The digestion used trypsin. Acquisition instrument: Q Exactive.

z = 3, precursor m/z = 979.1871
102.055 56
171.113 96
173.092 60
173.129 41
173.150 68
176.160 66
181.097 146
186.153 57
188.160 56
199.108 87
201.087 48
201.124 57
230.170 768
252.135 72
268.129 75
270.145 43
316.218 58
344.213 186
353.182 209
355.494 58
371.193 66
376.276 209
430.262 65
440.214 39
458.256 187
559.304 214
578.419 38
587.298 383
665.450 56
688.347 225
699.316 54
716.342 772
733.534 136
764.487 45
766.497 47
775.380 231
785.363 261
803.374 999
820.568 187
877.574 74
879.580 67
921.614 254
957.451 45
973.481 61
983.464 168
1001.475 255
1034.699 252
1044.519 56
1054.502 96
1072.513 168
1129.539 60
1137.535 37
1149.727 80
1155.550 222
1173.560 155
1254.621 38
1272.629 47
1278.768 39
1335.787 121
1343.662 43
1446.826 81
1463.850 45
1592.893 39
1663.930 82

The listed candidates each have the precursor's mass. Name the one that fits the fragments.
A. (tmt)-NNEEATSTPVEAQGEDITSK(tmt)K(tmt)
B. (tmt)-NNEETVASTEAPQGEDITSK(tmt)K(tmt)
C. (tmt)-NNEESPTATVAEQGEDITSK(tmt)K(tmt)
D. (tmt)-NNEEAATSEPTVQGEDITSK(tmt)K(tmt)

C = (tmt)-NNEESPTATVAEQGEDITSK(tmt)K(tmt). Looking at matched b and y ions, we get 16 for A, 13 for B, 21 for C and 14 for D.

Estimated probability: 0.99
Fragment matches: immonium E 102.055, int VA 171.113, int TA 173.092, int TV-CO 173.129, int PT-H2O 181.097, int PT 199.108, int AE 201.087, int TV 201.124, tag ion 230.170, int PTA-H2O 252.135, int PTA 270.145, a1 316.218, b1 344.213, int PTAT 371.193, y1 376.276, a2 430.262, b2 458.256, a3 559.304, b3 587.298, a4 688.347, b4-NH3 699.316, b4 716.342, y2 733.534, a5 775.380, b5-H2O 785.363, b5 803.374, y3 820.568, y4 921.614, a7 973.481, b7-H2O 983.464, b7 1001.475, y5 1034.699, a8 1044.519, b8-H2O 1054.502, b8 1072.513, y6 1149.727, b9-H2O 1155.550, b9 1173.560, b10-H2O 1254.621, b10 1272.629, y7 1278.768, y8 1335.787, b11 1343.662, y9-NH3 1446.826, y9 1463.850, y10 1592.893, y11 1663.930